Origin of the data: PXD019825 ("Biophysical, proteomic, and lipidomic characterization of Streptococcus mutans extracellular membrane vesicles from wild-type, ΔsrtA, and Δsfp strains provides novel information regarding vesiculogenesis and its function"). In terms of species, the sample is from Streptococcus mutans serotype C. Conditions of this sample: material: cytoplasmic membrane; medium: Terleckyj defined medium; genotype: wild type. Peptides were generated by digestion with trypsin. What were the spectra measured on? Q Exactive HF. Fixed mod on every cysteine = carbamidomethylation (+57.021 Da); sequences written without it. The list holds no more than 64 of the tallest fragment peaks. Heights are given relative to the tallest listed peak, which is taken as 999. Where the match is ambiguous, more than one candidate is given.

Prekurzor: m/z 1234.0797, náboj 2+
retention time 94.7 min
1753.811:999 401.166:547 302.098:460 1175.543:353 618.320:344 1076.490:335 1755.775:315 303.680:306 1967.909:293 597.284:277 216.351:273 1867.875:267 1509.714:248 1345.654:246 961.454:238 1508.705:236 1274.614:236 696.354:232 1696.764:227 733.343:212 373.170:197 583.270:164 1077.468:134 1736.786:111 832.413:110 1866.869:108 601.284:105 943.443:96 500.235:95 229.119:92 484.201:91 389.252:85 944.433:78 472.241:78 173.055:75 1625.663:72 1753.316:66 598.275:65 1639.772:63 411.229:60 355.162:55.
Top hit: GDEVVTIGGMYAVVDEVDNDNKK, fairly high
Molecular formula: C104H167N27O40S; Calculated mass: 2466.1584 Da; Error: -5.5 ppm; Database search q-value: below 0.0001; Protein: Preprotein translocase subunit YajC (yajC, A0AAX1K299); Position in protein: 40-62; Species: Streptococcus mutans; Neutral mass: 2466.145 Da; Order not fixed by the main ion series: G1-D2, N19-D20, N21-K23
What each peak is:
1753.81: y16
401.17: b4
302.10: b3
1175.54: y10
618.32: y5
1076.49: y9
1967.91: y18
1509.71: y13 isotope
1345.65: y12
961.45: y8
1508.71: y13
1274.61: y11
696.35: b7-H2O
1696.76: y15
733.34: y6
373.17: a4
583.27: b6-H2O
1736.79: y16-NH3
832.41: y7
1866.87: y17
601.28: b6
943.44: y8-H2O
500.24: b5
229.12: internal-EV
389.25: y3
944.43: y8-NH3
472.24: a5
173.06: b2
1639.77: y14